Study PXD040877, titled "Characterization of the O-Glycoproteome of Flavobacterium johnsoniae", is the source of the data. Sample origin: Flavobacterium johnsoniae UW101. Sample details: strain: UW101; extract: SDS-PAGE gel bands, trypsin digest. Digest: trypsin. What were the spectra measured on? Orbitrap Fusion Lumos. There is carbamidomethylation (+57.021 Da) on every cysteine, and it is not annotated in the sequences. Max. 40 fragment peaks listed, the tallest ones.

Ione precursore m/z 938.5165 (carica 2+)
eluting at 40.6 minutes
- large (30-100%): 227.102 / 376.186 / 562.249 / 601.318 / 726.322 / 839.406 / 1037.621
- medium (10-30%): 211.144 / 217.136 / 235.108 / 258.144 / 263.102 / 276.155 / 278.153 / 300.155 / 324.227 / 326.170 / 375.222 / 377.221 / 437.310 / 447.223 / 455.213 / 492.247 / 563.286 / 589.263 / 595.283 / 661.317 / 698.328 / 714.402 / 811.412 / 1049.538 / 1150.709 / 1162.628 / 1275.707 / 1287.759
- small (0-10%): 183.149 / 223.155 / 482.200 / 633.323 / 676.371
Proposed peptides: {"MIDTQHLPIILPEVEK": "99%"}
Modifications: none
Theoretical neutral mass: 1875.0176 Da
Mass error: +0.5 ppm
Explained intensity: 72%
Bonds covered: 8 of 15
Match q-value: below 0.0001
Protein: Leucine--tRNA ligase (leuS, A5FMG2)
Taxon: Flavobacterium johnsoniae
Precursor neutral mass: 1875.018 Da
Assignments:
ion	m/z
int. LP-CO	183.149
int. LP	211.144
a2	217.136
int. PE	227.102
y2-H2O	258.144
y2	276.155
int. LPI	324.227
int. PEV	326.170
y3	375.222
int. LPII	437.310
int. PEVE	455.213
int. DTQH	482.200
b5	589.263
y5	601.318
a6	698.328
y6	714.402
b6	726.322
a7	811.412
b7	839.406
y9	1037.621
b9	1049.538
y10	1150.709
b10	1162.628
b11	1275.707
y11	1287.759